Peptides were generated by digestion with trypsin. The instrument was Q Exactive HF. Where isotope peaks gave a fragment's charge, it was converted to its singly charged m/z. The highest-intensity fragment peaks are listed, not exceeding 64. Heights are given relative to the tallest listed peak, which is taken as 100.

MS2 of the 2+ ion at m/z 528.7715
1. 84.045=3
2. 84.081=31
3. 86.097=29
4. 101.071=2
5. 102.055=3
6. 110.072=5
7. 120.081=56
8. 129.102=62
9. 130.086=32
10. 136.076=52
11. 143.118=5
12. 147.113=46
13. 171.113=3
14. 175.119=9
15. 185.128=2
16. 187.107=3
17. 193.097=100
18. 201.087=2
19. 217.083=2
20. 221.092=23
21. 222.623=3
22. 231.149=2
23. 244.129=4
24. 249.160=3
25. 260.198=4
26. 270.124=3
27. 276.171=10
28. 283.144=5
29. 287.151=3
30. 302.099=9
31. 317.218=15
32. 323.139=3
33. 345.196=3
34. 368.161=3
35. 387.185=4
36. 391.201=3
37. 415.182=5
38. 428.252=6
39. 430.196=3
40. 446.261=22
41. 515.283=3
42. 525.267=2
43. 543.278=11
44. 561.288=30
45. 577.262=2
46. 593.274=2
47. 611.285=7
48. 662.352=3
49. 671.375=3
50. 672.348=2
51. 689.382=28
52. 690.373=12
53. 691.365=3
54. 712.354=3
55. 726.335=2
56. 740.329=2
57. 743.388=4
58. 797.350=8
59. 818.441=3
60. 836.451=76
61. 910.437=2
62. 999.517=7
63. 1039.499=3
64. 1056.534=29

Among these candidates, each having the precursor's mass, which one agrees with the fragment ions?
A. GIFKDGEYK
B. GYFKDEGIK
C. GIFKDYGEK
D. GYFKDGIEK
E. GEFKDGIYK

Answer: B
Matched fragment ions of the b and y series: 4 for A, 15 for B, 5 for C, 12 for D and 4 for E.

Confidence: 99%
Labelled peaks: 193.10 a2 | 836.45 y7 | 129.10 y1-H2O | 120.08 immonium F | 136.08 immonium Y | 147.11 y1 | 130.09 y1-NH3 | 84.08 immonium K-NH3 | 561.29 y5 | 86.10 immonium L/I | 1056.53 precursor | 689.38 y6 | 221.09 b2 | 446.26 y4 | 317.22 y3 | 543.28 y5-H2O | 276.17 int(FK) | 302.10 int(DEG) | 797.35 b7 | 611.29 b5 | 999.52 y8 | 428.25 y4-H2O | 143.12 int(GI-CO) | 415.18 int(DEGI) | 260.20 y2 | 244.13 int(KD) | 391.20 int(FKD) | 345.20 y6^2 | 818.44 y7-H2O | 430.20 int(KDEG) | 171.11 int(GI) | 102.06 immonium E | 368.16 b3 | 671.38 y6-H2O | 84.05 immonium E-H2O | 740.33 b6 | 593.27 b5-H2O | 910.44 b8